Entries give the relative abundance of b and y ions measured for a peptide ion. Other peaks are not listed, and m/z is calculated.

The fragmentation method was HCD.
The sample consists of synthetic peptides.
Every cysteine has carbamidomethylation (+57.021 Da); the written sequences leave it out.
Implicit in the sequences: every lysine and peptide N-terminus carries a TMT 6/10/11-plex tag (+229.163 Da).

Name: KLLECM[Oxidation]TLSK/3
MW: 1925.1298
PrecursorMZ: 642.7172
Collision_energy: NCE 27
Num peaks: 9
407.3018 666 b3++
463.3078 999 y2
471.8231 666 b4++
551.8384 333 b5++
576.3918 666 y3
625.3561 666 b6++
675.8799 999 b7++
677.4395 666 y4
732.4219 666 b8++

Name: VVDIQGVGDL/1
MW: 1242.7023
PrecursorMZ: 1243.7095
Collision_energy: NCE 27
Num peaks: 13
329.2386 260 b1
428.3070 340 b2
460.2402 30 y5
543.3340 999 b3
588.2988 60 y6
656.4180 629 b4
701.3828 20 y7
784.4766 809 b5
841.4981 420 b6
915.4782 30 y9
940.5665 899 b7
997.5880 170 b8
1112.6149 569 b9

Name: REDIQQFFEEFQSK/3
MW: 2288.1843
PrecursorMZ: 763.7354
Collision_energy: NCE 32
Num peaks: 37
232.1575 10 y2++
258.1606 20 b2++
296.1868 30 y3++
315.6741 440 b3++
369.7210 30 y4++
372.2161 40 b4++
376.2757 280 y1
386.2713 20 b1
436.2454 200 b5++
463.3078 809 y2
500.2747 689 b6++
515.3139 20 b2
572.2978 10 y7++
573.8089 659 b7++
591.3663 609 y3
630.3409 170 b3
647.3431 440 b8++
711.8644 789 b9++
738.4348 569 y4
743.4249 60 b4
776.3857 999 b10++
849.9199 260 b11++
867.4774 390 y5
871.4835 130 b5
913.9492 230 b12++
957.4652 50 b13++
996.5200 350 y6
999.5421 150 b6
1143.5884 230 y7
1146.6105 110 b7
1290.6567 80 y8
1293.6790 50 b8
1418.7153 20 y9
1422.7214 60 b9
1551.7640 70 b10
1659.8580 40 y11
1698.8325 20 b11

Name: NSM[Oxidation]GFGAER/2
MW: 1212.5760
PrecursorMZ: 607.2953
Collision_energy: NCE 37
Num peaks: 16
175.1190 999 y1
304.1616 50 y2
344.2131 360 b1
375.1987 40 y3
431.2452 210 b2
432.2201 110 y4
578.2806 70 b3
579.2885 110 y5
635.3020 150 b4
636.3100 400 y6
782.3704 80 b5
783.3454 40 y7
839.3919 190 b6
870.3774 50 y8
910.4290 100 b7
1039.4716 100 b8

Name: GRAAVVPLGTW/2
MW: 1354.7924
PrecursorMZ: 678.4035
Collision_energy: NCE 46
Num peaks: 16
205.0972 671 y1
287.1917 75 b1
306.1448 164 y2
342.7213 373 b5++
392.2556 298 b6++
440.7820 418 b7++
443.2928 209 b2
514.3299 104 b3
525.8347 45 b9++
573.3031 45 y5
585.3670 581 b4
684.4354 999 b5
783.5038 447 b6
880.5566 60 b7
993.6407 60 b8
1050.6621 45 b9

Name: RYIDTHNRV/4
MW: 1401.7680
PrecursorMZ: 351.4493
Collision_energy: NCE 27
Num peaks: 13
193.6393 30 b1++
263.1483 220 y4++
274.1874 20 y2
275.1710 30 b2++
313.6721 300 y5++
331.7130 30 b3++
339.1889 20 b6+++
386.2713 10 b1
388.2303 370 y3
389.2265 999 b4++
439.7503 130 b5++
508.2798 20 b6++
525.2892 60 y4

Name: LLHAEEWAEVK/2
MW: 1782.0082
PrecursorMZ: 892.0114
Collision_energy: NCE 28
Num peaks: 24
343.2543 739 b1
376.2757 829 y1
456.3383 999 b2
475.3441 529 y2
590.3217 30 b8++
593.3973 649 b3
604.3867 260 y3
654.8429 100 b9++
664.3458 120 y9++
675.4238 330 y4
704.3771 40 b10++
720.8879 190 y10++
793.4769 300 b5
861.5032 450 y5
922.5195 420 b6
990.5458 270 y6
1108.5989 170 b7
1119.5884 360 y7
1179.6360 190 b8
1190.6255 519 y8
1308.6786 310 b9
1327.6843 569 y9
1407.7469 240 b10
1440.7684 240 y10

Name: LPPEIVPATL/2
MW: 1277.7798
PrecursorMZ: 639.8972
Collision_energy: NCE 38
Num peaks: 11
132.1019 60 y1
233.1496 519 y2
304.1867 70 y3
343.2543 659 b1
401.2395 470 y4
440.3070 110 b2
500.3079 30 y5
666.4024 829 b4
779.4865 999 b5
878.5549 509 b6
1046.6448 20 b8

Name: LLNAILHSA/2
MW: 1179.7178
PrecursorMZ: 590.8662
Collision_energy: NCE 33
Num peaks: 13
177.0870 50 y2
314.1459 719 y3
343.2543 70 b1
427.2299 140 y4
456.3383 50 b2
502.8264 649 b7++
540.3140 20 y5
546.3423 519 b8++
570.3813 110 b3
641.4184 500 b4
754.5024 789 b5
838.4781 10 y8
867.5865 999 b6

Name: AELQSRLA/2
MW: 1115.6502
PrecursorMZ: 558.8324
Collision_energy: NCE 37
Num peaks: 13
203.1390 150 y2
301.2073 190 b1
359.2401 40 y3
430.2499 549 b2
446.2722 80 y4
457.7665 999 b6++
514.3085 250 b7++
543.3340 569 b3
574.3307 90 y5
671.3926 519 b4
687.4148 280 y6
758.4246 180 b5
816.4574 200 y7

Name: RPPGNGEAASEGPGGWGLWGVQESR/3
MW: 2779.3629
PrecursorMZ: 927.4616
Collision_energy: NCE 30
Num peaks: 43
175.1190 170 y1
262.1510 240 y2
386.2713 250 b1
391.1936 70 y3
469.2563 160 b7++
504.7748 100 b8++
519.2521 200 y4
540.2934 280 b9++
583.8094 210 b10++
618.3206 100 y5
648.3307 799 b11++
675.3420 619 y6
676.8414 719 b12++
714.8546 290 y13++
725.3678 80 b13++
743.3653 280 y14++
753.8785 240 b14++
782.3893 420 b15++
861.4213 999 y7
875.4290 480 b16++
903.9397 420 b17++
922.4398 220 y18++
937.5053 110 b7
960.4817 440 b18++
974.5054 220 y8
1008.5424 70 b8
1031.5269 859 y9
1053.5214 220 b19++
1079.5795 150 b9
1082.0321 80 b20++
1131.5663 150 b21++
1166.6116 110 b10
1198.0568 230 y24++
1217.6062 180 y10
1260.1169 160 b23++
1274.6277 260 y11
1295.6542 340 b11
1303.6329 90 b24++
1331.6492 190 y12
1352.6757 290 b12
1428.7019 200 y13
1485.7234 340 y14
1701.7980 80 y16

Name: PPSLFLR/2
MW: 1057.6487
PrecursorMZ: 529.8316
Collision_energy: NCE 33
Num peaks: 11
175.1190 999 y1
288.2030 40 y2
327.2230 30 b1
435.2714 40 y3
511.3078 120 b3
548.3555 30 y4
624.3918 549 b4
635.3875 20 y5
732.4403 360 y6
771.4603 669 b5
884.5443 330 b6

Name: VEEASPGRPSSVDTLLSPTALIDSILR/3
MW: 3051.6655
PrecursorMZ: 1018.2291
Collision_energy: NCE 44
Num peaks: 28
175.1190 669 y1
288.2030 90 y2
329.2386 320 b1
401.2871 50 y3
458.2812 280 b2
488.3191 999 y4
528.2878 50 b8++
587.3238 370 b3
603.3461 100 y5
658.3609 330 b4
713.3804 40 b12++
716.4301 50 y6
745.3929 460 b5
770.8939 390 b13++
821.4177 160 b14++
829.5142 50 y7
842.4457 30 b6
877.9597 130 b15++
899.4672 80 b7
934.5018 90 b16++
978.0178 60 b17++
1001.5990 70 y9
1055.5682 50 b8
1098.6517 160 y10
1185.6837 100 y11
1298.7678 90 y12
1512.8995 90 y14
1540.7805 50 b13

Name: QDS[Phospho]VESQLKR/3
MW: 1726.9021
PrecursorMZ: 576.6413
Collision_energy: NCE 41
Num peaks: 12
175.1190 999 y1
266.6920 40 y2++
323.2341 50 y3++
358.2288 330 b1
387.2634 50 y4++
430.7794 400 y5++
473.2557 559 b2
495.3007 80 y6++
532.3768 50 y2
544.8349 120 y7++
860.5515 60 y5
989.5941 60 y6